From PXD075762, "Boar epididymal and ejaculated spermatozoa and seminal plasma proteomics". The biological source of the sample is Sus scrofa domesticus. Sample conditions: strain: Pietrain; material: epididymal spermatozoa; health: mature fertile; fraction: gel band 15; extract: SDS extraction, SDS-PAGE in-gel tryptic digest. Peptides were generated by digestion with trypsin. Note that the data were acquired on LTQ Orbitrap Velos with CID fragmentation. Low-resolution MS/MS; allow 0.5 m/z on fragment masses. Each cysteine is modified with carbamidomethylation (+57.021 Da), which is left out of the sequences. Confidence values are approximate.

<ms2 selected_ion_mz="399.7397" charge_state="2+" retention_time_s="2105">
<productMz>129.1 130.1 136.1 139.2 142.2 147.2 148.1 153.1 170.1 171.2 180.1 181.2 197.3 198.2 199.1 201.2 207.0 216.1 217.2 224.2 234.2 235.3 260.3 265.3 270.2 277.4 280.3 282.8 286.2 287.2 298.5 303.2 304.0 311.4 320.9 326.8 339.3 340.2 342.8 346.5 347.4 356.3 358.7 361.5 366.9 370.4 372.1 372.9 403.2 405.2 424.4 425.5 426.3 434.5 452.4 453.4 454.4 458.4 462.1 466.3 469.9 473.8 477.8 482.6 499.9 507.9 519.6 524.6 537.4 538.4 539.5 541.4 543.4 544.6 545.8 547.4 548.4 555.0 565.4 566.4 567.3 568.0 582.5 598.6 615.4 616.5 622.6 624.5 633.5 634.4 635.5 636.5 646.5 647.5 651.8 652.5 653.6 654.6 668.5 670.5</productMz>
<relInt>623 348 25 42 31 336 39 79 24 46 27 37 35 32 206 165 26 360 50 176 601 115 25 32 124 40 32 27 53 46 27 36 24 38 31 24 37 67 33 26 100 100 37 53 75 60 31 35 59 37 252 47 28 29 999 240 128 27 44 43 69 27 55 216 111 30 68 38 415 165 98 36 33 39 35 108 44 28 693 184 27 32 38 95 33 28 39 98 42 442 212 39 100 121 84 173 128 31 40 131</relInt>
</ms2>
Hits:
- KPEPLSK	75%
- something else	25%
Measured neutral mass: 797.465 Da
Ions assigned: [(147.2, "y1"), (234.2, "y2"), (347.4, "y3"), (670.5, "y6"), (452.4, "b4"), (565.4, "b5"), (129.1, "y1-18"), (547.4, "b5-18"), (634.4, "b6-18"), (624.5, "a6"), (453.4, "b4 iso1"), (566.4, "b5 iso1"), (635.5, "b6-18 iso1")]